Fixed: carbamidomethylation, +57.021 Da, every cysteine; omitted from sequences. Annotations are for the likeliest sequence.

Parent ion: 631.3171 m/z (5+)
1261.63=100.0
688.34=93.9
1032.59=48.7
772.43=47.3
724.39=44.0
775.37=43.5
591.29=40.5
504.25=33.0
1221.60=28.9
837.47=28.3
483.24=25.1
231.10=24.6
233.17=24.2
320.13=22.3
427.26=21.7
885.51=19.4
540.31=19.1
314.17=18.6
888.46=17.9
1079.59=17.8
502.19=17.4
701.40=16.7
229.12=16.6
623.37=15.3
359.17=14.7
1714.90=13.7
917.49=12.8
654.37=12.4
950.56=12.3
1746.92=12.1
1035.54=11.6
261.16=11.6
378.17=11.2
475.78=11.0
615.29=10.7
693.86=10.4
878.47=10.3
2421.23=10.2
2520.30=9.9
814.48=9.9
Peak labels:
- 504.25: y4
- 591.29: y5
- 688.34: y6
- 775.37: y7
- 888.46: y8
- 1035.54: y9
- 1746.92: y15
- 2421.23: y21
- 2520.30: y22
- 878.47: y23³⁺
- 502.19: b5-H2O
- 615.29: b6-H2O
- 320.13: int. GFD
Putative IDs:
  EAGFDLVELHSAHGYLLHQFLSPSSNQR (0.90)
Mods: none; Matched intensity: 34%; Cleavages seen: 10 of 27; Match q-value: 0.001; Precursor neutral mass: 3151.549 Da

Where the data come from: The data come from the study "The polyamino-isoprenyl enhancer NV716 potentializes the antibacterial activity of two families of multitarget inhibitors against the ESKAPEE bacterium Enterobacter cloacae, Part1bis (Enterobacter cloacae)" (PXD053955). The sample material stems from Enterobacter cloacae. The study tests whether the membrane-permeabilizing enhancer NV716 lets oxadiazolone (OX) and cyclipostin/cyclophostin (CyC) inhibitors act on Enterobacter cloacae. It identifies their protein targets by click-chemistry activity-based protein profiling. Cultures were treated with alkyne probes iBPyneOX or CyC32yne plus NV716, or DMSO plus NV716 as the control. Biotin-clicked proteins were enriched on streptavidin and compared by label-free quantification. The sample: strain: ATCC 23355; material: cell lysate; extract: streptavidin enrichment of click-labelled proteins. Digestion: trypsin. Data acquired on Q Exactive Plus. Where isotope peaks gave a fragment's charge, it was converted to its singly charged m/z.